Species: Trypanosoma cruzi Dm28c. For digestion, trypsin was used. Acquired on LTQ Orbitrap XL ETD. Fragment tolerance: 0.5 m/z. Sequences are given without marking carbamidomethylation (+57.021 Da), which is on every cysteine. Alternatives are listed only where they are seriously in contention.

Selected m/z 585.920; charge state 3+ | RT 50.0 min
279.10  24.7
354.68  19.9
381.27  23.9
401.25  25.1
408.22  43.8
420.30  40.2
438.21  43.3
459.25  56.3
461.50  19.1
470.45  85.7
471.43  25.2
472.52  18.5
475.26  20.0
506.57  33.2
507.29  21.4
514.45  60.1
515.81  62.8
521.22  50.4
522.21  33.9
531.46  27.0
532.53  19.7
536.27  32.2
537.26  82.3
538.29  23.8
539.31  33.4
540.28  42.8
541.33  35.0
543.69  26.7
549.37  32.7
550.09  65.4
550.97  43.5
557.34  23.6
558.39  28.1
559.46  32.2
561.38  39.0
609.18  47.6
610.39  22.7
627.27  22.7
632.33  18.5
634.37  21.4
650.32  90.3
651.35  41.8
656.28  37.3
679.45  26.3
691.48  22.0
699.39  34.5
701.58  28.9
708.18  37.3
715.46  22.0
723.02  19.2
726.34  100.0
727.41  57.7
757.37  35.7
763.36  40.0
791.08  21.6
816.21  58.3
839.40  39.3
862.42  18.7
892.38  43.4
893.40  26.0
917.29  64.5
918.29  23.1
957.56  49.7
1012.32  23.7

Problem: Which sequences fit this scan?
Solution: HSWESVLTCCDSFK, confident, 99%

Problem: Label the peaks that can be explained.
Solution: y3 = 381.27, b7²⁺ = 420.30, y7²⁺ = 459.25, y8²⁺ = 515.81, b4 = 540.28, y10²⁺ or b5-H2O = 609.18, b5 = 627.27, y5 = 656.28, b11-H2O²⁺ = 679.45, b12-H2O²⁺ = 723.02, b6 = 726.34, b6+i = 727.41, y6 = 816.21, b7 = 839.40, y7 = 917.29, y7+i = 918.29

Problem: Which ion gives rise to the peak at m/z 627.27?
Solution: The identity of the m/z 627.27 peak is b5: the first 5 residues (HSWES), charge 1+.

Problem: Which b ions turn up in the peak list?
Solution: b4, b5, b6 and b7.

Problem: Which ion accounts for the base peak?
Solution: m/z 726.34: b6, the first 6 residues (HSWESV), charge 1+.